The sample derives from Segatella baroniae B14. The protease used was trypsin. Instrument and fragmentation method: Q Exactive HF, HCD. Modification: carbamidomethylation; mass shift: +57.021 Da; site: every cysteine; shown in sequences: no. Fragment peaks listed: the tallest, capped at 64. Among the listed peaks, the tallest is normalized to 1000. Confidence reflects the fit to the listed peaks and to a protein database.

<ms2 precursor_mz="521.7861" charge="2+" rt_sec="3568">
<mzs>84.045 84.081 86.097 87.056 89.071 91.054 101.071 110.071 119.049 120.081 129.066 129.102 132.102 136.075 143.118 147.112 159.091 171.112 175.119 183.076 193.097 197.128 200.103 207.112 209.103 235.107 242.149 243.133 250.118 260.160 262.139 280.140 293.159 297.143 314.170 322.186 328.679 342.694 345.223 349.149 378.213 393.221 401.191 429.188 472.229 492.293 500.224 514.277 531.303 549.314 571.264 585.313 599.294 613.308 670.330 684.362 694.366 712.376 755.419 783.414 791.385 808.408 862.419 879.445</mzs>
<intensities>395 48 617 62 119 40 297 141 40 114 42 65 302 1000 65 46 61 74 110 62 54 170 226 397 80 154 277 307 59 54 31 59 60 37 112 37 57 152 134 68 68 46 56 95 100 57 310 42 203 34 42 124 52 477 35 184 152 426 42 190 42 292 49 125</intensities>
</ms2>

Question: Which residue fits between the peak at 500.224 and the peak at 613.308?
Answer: The match is leucine or isoleucine (L/I): gap 113.084, residue mass 113.084.

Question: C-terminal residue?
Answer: Residue: leucine or isoleucine (L/I).

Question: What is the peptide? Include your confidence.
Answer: GYAHALVAQL
Confidence: confident, 99%

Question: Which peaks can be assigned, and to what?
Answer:
m/z 132.102: y1
m/z 260.160: y2
m/z 429.188: b4
m/z 500.224: b5
m/z 613.308: b6
m/z 712.376: b7
m/z 783.414: b8
m/z 242.149: y2-H2O
m/z 243.133: y2-NH3
m/z 314.170: y3-NH3
m/z 694.366: b7-H2O
m/z 193.097: a2
m/z 401.191: a4
m/z 472.229: a5
m/z 585.313: a6
m/z 755.419: a8
m/z 143.118: internal-VA-CO
m/z 171.112: internal-VA
m/z 200.103: internal-AQ
m/z 207.112: internal-YA-CO
m/z 209.103: internal-AH
m/z 235.107: internal-YA
m/z 280.140: internal-AHA
m/z 322.186: internal-HAL
m/z 393.221: internal-AHAL
m/z 84.045: imm(Q-NH3)
m/z 86.097: imm(L/I)
m/z 101.071: imm(Q)
m/z 110.071: imm(H)
m/z 136.075: imm(Y)

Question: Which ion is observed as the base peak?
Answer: The signal at m/z 136.075 corresponds to imm(Y), namely the immonium ion of tyrosine.

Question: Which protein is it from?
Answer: Putative RagB/SusD domain protein (PBR_0605, D8DZJ9), residues 217 to 226.

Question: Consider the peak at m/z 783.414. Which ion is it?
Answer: You are looking at b8 at m/z 783.414, which corresponds to the first 8 residues (GYAHALVA), charge 1+.